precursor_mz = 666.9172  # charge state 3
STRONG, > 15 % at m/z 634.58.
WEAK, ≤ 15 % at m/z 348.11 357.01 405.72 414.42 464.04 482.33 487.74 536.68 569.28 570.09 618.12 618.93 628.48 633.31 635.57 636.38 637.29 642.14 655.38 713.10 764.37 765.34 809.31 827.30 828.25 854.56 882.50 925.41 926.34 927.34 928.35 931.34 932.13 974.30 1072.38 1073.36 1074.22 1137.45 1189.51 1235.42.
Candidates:
1. HGGFAYMYFDDDES[Phospho]HK	99%
Molecular formula: C86H112N21O31PS
Monoisotopic mass: 1997.7291 Da
Intensity explained: 73%
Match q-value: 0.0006
Neutral mass: 1997.730 Da
Residues the ladder does not order: H1-Y6, D12-K16
Explained peaks: 348.11: y5^2 | 487.74: y8-H3PO4^2 | 536.68: y8^2 | 569.28: y9-H3PO4^2 | 633.31: b6 | 634.58: p-H3PO4^3 | 764.37: b7 | 827.30: y7-H3PO4 | 828.25: y7-H3PO4 isotope | 925.41: y7 | 926.34: y7 isotope | 1072.38: y8 | 1073.36: y8 isotope | 1137.45: y9-H3PO4 | 1189.51: b10 | 1235.42: y9

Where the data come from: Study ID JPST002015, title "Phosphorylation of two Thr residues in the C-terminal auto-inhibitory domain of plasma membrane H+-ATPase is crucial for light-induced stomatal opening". Source organism: Arabidopsis thaliana. Sample conditions: material: guard cell protoplasts; extract: phosphopeptides (HAMMOC enrichment). Proteolysis: trypsin. Mass spectrometer used: LTQ Orbitrap. Fragments were measured at unit resolution, so match them within 0.5 m/z.